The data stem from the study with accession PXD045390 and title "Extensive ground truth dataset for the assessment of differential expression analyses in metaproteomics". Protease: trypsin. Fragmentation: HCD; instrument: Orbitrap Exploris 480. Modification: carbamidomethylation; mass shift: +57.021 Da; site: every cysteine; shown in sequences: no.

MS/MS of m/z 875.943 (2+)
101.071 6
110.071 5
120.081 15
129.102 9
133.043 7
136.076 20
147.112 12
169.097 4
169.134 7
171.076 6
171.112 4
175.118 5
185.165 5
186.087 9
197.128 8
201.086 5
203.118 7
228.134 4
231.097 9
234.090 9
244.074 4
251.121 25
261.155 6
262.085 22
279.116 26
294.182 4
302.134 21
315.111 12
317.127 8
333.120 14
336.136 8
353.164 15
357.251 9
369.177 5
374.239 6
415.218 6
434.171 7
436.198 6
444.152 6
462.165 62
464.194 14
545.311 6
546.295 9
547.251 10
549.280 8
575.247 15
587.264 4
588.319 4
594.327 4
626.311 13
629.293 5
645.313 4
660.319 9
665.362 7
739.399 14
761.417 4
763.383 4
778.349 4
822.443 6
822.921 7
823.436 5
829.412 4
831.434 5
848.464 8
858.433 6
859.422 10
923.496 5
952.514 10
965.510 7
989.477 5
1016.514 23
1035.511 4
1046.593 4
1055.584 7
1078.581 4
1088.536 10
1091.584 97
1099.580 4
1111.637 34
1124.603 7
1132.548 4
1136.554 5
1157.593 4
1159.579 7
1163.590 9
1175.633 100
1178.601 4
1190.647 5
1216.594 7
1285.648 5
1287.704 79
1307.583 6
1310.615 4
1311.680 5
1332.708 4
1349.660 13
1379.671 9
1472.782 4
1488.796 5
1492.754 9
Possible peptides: {"FMGQPVPATGFSIGVSR": "90%"}
Mods: none; Monoisotopic mass: 1749.8872 Da; Backbone bonds with an ion: 8 of 16; Residues the ladder does not order: F1-M2, P7-A8, G10-S16
Marked peaks: 101.071: imm Q; 120.081: imm F; 175.118: y1; 251.121: a2; 279.116: b2; 294.182: internal PVP; 317.127: internal MGQ; 336.136: b3; 436.198: a4; 464.194: b4; 546.295: y11(2+); 660.319: b6; 822.443: y8; 923.496: y9; 1091.584: y11; 1190.647: y12; 1287.704: y13; 1472.782: y15
Probable co-eluting peptide: CTAEIPLTDAM[Oxidation]IASLK (2+), giving 147.112: y1; 262.085: b2; 333.120: b3; 462.165: b4; 575.247: b5; 1078.581: y10; 1175.633: y11; 1488.796: y14